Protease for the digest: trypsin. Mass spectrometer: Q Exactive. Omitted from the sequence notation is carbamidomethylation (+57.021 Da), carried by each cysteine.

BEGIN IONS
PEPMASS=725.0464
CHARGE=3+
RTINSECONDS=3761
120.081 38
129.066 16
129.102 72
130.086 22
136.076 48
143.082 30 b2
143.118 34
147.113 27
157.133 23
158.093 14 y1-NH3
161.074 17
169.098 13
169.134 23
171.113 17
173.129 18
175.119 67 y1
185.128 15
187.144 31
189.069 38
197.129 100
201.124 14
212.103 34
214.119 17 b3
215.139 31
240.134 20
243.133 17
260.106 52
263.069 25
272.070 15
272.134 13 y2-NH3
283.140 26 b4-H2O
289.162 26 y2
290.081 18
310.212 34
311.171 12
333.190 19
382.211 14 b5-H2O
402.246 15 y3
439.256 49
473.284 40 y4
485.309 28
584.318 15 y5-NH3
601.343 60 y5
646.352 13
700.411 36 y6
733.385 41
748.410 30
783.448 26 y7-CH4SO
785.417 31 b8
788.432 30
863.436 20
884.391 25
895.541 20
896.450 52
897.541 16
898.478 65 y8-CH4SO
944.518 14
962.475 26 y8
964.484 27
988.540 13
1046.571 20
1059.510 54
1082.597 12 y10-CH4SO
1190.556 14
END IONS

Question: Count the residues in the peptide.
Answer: Residue count: 20.

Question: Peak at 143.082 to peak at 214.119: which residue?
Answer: A residue mass of 71.037, that of alanine (A), matches the observed gap of 71.037.

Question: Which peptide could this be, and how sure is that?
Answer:
1. AAASVKEQIEAIDM[+15.9949]VQAINR (99%)

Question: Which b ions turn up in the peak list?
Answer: b2, b3 and b8.

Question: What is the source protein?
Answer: Oligoendopeptidase F, putative (TDE_2738, Q73J38), residues 41 to 60.

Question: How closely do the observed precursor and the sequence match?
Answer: Taking 725.0476 as the calculated m/z, the error equals -1.6 ppm.

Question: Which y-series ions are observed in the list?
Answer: y1, y2, y3, y4, y5, y6 and y8.